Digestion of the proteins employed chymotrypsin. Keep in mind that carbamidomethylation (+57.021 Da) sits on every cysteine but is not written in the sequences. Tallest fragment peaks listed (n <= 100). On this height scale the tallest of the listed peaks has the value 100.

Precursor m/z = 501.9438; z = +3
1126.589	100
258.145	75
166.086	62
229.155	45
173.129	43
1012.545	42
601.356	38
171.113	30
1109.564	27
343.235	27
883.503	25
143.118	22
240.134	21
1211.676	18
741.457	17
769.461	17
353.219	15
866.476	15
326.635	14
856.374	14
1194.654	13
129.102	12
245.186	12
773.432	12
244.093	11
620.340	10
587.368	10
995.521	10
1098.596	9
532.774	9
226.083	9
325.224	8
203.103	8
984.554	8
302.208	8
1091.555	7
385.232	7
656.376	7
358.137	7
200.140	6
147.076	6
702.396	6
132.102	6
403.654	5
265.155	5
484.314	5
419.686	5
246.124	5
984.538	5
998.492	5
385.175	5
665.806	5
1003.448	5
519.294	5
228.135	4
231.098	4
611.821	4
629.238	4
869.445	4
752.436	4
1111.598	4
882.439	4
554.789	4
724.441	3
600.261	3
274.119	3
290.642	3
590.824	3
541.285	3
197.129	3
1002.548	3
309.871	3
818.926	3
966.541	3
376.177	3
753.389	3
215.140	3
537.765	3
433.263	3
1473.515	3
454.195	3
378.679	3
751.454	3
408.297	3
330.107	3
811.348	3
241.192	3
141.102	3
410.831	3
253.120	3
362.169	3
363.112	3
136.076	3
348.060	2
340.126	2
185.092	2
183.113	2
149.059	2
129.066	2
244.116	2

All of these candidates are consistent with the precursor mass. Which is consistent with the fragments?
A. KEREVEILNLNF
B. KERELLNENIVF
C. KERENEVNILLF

Option: B; peptide: KERELLNENIVF. Matched b and y ions: 4 for A, 10 for B and 2 for C.

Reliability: very high, 99%
Peak identities: 166.09 = y1; 200.14 = LN-CO internal; 226.08 = NE-H2O internal; 228.14 = LN internal; 240.13 = b2-H2O; 244.09 = NE internal; 258.15 = b2; 265.16 = y2; 340.13 = NEN-H2O internal; 358.14 = NEN internal; 385.23 = b6 2+; 554.79 = b9-H2O 2+; 611.82 = b10-NH3 2+; 620.34 = b10 2+; 656.38 = b5; 751.45 = b6-H2O; 752.44 = b6-NH3; 769.46 = b6; 866.48 = b7-NH3; 883.50 = b7; 984.55 = a8; 995.52 = b8-NH3; 1012.55 = b8; 1098.60 = a9; 1109.56 = b9-NH3; 1126.59 = b9